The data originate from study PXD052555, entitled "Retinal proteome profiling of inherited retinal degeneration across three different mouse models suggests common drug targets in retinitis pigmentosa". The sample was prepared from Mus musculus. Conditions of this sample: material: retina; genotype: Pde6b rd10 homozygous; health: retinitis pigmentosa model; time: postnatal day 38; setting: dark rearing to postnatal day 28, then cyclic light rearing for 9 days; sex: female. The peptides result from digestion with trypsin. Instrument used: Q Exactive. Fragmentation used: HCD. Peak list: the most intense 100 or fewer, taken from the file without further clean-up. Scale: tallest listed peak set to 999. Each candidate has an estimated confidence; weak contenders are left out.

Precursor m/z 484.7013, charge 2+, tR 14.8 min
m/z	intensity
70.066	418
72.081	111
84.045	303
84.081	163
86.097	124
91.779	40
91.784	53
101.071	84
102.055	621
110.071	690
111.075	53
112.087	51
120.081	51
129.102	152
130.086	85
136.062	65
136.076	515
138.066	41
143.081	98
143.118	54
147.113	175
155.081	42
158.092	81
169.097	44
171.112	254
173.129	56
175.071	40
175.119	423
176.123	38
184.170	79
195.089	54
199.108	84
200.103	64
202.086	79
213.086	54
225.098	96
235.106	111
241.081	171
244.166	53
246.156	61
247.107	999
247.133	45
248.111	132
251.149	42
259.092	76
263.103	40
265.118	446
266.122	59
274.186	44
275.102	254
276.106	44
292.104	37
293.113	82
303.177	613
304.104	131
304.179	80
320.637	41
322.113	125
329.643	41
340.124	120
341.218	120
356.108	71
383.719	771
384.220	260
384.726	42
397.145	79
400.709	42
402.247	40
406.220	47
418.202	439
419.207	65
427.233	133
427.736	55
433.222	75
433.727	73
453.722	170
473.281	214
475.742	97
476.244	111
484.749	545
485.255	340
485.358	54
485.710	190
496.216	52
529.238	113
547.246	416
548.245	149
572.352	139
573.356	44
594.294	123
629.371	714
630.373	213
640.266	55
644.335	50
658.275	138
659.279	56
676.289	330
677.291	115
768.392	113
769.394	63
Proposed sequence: EYEEDGAR
Confidence in the match: 99%
Molecular formula: C39H57N11O18 | Monoisotopic mass: 967.3883 Da | Error: -0.3 ppm | Explained intensity: 34% | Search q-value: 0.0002 | Source protein: Alpha-centractin (Actr1a, P61164) | Location: 362-369 | Measured neutral mass: 967.388 Da | Order not fixed by the main ion series: E1-Y2
Fragment matches: 175.119: y1; 246.156: y2; 303.177: y3; 418.202: y4; 547.246: y5; 676.289: y6; 293.113: b2; 158.092: y1-17; 529.238: y5-18; 658.275: y6-18; 329.643: y6-18^2; 275.102: b2-18; 102.055: a1; 265.118: a2; 84.045: imm E-18; 112.087: imm R-17; 136.076: imm Y; 176.123: y1 13C; 266.122: a2 13C; 276.106: b2-18 13C; 304.179: y3 13C; 419.207: y4 13C; 548.245: y5 13C; 659.279: y6-18 13C; 677.291: y6 13C